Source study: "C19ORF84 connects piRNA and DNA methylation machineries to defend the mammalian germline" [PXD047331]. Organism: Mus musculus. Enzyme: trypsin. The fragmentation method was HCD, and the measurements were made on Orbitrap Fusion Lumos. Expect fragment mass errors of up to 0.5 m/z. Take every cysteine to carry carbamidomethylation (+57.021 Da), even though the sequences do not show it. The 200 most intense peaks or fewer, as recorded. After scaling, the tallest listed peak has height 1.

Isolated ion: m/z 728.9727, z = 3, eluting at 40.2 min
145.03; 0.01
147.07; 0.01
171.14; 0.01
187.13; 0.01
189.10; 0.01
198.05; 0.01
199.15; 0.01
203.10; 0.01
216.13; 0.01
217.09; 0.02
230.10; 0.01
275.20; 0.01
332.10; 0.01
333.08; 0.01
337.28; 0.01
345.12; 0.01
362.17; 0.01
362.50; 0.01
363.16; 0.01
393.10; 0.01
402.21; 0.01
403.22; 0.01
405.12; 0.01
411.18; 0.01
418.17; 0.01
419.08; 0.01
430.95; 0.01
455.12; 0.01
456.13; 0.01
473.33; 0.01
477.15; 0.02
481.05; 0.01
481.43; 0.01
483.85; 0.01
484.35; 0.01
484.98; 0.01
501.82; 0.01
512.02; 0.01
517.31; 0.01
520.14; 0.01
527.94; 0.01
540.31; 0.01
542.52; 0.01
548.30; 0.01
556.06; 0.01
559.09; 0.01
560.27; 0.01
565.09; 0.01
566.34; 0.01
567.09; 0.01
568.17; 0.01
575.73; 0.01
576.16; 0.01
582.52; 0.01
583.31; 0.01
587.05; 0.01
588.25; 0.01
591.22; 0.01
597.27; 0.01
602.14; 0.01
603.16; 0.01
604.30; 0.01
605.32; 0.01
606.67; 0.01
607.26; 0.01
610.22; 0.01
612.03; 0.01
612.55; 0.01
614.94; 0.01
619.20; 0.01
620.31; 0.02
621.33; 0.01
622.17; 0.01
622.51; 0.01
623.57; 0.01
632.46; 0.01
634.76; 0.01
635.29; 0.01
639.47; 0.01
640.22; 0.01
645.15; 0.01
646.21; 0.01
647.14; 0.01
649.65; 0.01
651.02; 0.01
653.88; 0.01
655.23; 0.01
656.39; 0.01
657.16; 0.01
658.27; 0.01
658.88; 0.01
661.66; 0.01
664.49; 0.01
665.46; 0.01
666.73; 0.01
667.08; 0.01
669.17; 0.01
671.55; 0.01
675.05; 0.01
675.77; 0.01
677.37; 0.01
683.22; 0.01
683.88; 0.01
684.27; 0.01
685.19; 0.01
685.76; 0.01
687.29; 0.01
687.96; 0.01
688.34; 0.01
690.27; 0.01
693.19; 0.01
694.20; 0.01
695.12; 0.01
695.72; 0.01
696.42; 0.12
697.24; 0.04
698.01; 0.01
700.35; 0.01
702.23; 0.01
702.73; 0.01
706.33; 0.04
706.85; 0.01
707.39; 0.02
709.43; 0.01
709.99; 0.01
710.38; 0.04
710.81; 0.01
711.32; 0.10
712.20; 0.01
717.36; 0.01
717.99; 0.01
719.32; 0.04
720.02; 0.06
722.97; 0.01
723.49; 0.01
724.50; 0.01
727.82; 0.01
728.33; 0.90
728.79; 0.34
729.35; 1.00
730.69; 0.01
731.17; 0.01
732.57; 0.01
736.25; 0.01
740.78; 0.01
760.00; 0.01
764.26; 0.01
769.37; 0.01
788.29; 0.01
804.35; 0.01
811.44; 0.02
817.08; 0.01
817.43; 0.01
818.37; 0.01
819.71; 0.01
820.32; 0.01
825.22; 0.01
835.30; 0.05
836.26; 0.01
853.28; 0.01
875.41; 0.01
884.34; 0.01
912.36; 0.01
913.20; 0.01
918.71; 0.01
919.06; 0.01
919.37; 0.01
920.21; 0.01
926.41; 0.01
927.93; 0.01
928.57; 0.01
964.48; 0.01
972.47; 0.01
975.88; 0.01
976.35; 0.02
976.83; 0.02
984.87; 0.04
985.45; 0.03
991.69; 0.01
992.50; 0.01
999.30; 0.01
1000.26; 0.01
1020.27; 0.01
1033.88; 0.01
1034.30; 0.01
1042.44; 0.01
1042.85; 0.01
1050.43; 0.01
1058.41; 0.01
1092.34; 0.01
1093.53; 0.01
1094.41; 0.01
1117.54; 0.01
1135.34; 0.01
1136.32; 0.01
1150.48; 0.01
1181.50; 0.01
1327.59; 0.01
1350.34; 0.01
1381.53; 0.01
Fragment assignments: 147.07 (y1), 275.20 (y2), 362.17 (y3), 477.15 (y4), 605.32 (y5), 706.33 (y6), 835.30 (y7), 1050.43 (y9), 1381.53 (y12), 984.87 (y17++), 1042.44 (y18++), 217.09 (b2), 332.10 (b3), 804.35 (b7), 1135.34 (b10), 740.78 (b13++), 912.36 (b16++), 688.34 (y6-H2O), 658.27 (b6-H2O), 189.10 (a2), 836.26 (y7 M+1)
Ranked matches:
1) TDDSQEKTDDSQETQDSQK - high
PTMs: none | Formula: C83H133N25O44 | Calculated mass: 2183.8938 Da | Precursor mass error: +1.1 ppm | Share of listed intensity explained: 8% | Observed mass: 2183.896 Da | Residues the ladder does not order: S4-K7, T8-D10, S11-Q12